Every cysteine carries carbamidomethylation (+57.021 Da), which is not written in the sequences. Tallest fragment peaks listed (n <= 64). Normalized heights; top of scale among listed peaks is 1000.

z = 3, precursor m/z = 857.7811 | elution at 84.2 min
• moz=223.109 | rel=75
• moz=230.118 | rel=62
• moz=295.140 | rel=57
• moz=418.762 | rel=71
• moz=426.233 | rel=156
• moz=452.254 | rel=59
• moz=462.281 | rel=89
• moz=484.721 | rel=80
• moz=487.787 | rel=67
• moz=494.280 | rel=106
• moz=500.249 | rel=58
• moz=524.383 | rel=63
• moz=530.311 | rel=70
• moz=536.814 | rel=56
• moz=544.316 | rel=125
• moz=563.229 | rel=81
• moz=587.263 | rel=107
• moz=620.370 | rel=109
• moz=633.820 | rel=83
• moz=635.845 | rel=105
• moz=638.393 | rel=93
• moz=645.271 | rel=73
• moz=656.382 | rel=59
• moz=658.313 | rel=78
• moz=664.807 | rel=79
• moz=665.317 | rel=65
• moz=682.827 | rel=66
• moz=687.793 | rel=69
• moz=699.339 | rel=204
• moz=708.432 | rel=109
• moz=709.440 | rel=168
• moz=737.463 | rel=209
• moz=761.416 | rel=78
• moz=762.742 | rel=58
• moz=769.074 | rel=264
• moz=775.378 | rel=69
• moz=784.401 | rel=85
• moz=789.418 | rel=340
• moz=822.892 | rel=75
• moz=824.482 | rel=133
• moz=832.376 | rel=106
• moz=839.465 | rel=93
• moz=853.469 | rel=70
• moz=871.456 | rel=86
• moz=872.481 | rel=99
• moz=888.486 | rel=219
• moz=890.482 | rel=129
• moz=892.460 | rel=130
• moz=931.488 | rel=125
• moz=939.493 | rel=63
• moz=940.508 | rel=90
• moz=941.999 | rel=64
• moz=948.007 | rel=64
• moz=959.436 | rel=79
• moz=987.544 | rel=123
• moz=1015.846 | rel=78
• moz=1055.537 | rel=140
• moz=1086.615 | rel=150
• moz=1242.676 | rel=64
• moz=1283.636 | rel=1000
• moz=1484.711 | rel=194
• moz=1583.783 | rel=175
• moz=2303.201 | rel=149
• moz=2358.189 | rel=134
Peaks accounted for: 708.432: y6, 839.465: y7, 940.508: y8, 1055.537: y9, 1283.636: y11, 699.339: y12²⁺, 1484.711: y13, 1583.783: y14, 948.007: y17²⁺, 789.418: b7, 888.486: b8, 987.544: b9, 1086.615: b10, 633.820: y11-NH3²⁺, 939.493: y17-NH3²⁺, 2303.201: y21-NH3, 658.313: b6-H2O, 871.456: b8-NH3, 223.109: a2, 761.416: a7, 426.233: int. PNTI, 709.440: y6 M+1
Proposed sequence: YSPNTIIVVVSNPMDTMTYLALK via the M+1 peak
Confidence: highly likely, 90%
Formula: C116H188N26O35S2
Calculated mass: 2569.3172 Da
Cleavages seen: 11 of 22
Order taken from the database: Y1-I6, P13-M14, T18-K23

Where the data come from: Sampled organism(s): Flavobacterium johnsoniae. Sample conditions: medium: CYE medium. The enzyme used for digestion was trypsin. Data were collected on timsTOF Pro.